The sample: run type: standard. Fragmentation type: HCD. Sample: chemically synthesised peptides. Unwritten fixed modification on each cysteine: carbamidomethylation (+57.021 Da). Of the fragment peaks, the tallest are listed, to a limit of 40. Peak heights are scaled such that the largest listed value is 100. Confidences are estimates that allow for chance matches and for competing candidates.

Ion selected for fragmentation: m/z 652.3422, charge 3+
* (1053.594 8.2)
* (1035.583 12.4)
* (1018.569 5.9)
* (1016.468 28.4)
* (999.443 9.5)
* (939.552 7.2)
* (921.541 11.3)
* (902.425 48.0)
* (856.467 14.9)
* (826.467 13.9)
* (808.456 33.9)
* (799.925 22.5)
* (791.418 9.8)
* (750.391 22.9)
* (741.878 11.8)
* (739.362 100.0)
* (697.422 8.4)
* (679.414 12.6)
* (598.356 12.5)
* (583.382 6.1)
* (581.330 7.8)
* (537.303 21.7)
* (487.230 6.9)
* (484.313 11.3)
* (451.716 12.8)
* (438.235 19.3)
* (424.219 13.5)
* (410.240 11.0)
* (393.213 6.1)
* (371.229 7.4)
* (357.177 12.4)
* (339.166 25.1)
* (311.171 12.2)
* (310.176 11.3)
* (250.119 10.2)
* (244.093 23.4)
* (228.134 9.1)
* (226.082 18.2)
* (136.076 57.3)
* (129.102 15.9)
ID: ENLVKIEINYSDLNYK
Posterior probability: 99%
Modifications: none
Calculated monoisotopic mass: 1954.0048 Da
Precursor mass error: +0.0 ppm
Share of listed intensity explained: 89%
Bond coverage: 11 of 15
Residues whose order the peaks leave open: E1-N2, K5-I6, S11-D12, Y15-K16
Fragment annotation: 129.102 (y1-H2O), 136.076 (imm Y), 226.082 (b2-H2O), 228.134 (internal NL), 244.093 (b2), 310.176 (y2), 339.166 (b3-H2O), 357.177 (b3), 371.229 (internal KIE), 424.219 (y3), 438.235 (b4-H2O), 451.716 (y7²⁺), 484.313 (internal KIEI), 537.303 (y4), 679.414 (b6-H2O), 697.422 (b6), 739.362 (y6), 741.878 (y12-NH3²⁺), 750.391 (y12²⁺), 791.418 (y13-NH3²⁺), 799.925 (y13²⁺), 808.456 (b7-H2O), 826.467 (b7), 856.467 (y14²⁺), 902.425 (y7), 921.541 (b8-H2O), 939.552 (b8), 999.443 (y8-NH3), 1016.468 (y8), 1035.583 (b9-H2O), 1053.594 (b9)